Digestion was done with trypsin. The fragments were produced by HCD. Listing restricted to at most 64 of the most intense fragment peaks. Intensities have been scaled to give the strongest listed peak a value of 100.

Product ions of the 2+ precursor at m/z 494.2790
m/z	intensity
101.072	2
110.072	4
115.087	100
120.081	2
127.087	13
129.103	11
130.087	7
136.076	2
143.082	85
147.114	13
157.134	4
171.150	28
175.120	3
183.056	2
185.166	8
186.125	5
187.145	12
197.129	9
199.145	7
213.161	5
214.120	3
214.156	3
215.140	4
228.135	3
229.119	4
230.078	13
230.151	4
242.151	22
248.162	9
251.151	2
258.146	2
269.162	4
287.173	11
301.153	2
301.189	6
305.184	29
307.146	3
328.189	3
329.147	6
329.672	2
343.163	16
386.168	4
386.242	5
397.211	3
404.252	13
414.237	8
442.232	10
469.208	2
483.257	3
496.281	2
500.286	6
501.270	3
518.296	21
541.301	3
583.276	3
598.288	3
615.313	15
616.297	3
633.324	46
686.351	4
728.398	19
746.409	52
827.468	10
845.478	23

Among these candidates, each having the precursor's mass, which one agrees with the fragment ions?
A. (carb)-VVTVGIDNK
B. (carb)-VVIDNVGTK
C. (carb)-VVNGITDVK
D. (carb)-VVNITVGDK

(B)
Matching b and y ions: 5 for A, 10 for B, 5 for C and 5 for D.

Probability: 0.99
Explained peaks: 115.087 (a(1)) | 129.103 (y(1)-H2O) | 130.087 (y(1)-NH3) | 143.082 (b(1)) | 147.114 (y(1)) | 185.166 (internal-VI-CO) | 186.125 (internal-NV-CO) | 213.161 (internal-VI) | 214.120 (internal-NV) | 214.156 (a(2)) | 229.119 (internal-ID) | 230.078 (internal-DN) | 230.151 (y(2)-H2O) | 242.151 (b(2)) | 248.162 (y(2)) | 258.146 (internal-VGT) | 287.173 (y(3)-H2O) | 305.184 (y(3)) | 328.189 (internal-VID) | 329.147 (internal-DNV) | 343.163 (internal-IDN) | 386.168 (internal-DNVG) | 386.242 (y(4)-H2O) | 404.252 (y(4)) | 414.237 (y(8)-H2O(2+)) | 442.232 (internal-VIDN) | 500.286 (y(5)-H2O) | 501.270 (y(5)-NH3) | 518.296 (y(5)) | 615.313 (y(6)-H2O) | 616.297 (y(6)-NH3) | 633.324 (y(6)) | 728.398 (y(7)-H2O) | 746.409 (y(7)) | 827.468 (y(8)-H2O) | 845.478 (y(8))